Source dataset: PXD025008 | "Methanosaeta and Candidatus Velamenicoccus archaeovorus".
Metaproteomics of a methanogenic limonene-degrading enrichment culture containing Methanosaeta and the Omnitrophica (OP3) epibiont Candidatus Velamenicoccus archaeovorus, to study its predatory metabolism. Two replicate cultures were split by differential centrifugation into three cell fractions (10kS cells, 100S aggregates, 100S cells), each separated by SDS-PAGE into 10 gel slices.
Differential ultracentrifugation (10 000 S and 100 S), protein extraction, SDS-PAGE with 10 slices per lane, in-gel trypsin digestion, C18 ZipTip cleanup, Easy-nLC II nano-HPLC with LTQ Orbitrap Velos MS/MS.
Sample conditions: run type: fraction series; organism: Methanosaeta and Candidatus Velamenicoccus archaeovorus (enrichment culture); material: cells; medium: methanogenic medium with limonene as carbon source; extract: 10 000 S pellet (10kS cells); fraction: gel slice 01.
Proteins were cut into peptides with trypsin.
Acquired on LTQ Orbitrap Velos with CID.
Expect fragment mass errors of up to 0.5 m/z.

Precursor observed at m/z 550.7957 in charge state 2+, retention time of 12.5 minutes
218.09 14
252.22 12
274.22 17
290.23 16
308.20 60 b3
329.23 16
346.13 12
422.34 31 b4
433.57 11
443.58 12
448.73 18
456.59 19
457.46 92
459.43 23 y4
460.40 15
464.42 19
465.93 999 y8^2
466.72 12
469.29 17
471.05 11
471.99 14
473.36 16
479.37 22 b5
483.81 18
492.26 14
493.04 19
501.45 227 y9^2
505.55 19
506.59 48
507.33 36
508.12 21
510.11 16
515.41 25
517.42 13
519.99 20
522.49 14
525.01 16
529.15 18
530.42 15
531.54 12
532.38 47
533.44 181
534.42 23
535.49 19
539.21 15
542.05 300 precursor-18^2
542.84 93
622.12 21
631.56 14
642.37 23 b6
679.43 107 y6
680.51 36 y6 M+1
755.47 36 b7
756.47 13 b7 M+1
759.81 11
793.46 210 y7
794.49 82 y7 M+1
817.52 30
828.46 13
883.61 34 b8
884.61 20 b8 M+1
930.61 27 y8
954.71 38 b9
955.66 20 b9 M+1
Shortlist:
1. VAHNGYLQAK (0.99)
PTMs: none | Elemental formula: C49H77N15O14 | Intensity explained: 67% | Cleavages seen: 9 of 9 | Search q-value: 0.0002 | Order taken from the database: none